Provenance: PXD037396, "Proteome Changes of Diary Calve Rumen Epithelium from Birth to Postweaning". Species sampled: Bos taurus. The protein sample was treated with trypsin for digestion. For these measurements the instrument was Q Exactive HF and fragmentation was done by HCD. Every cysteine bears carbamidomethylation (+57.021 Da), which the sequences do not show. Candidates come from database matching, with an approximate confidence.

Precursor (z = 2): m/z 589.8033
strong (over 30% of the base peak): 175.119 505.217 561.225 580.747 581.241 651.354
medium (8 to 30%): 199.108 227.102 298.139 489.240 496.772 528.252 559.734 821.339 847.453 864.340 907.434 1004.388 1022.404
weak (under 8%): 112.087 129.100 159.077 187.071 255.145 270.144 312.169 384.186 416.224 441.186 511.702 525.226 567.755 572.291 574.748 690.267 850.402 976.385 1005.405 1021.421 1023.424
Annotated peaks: 112.087 is Imm-R-17, 159.077 is a(2), 175.119 is y(1), 187.071 is b(2), 255.145 is y(2)-17, 312.169 is y(3)-17, 496.772 is y(10)^2, 528.252 is b(5), 651.354 is y(7), 847.453 is y(9)-17, 907.434 is b(10)
Candidates:
#1 GEQGRPGPAGPR 90%
Modifications: none
Molecular formula: C48H79N19O16
Share of listed intensity explained: 27%
Bond coverage: 4 of 11
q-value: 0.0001
Observed mass: 1177.592 Da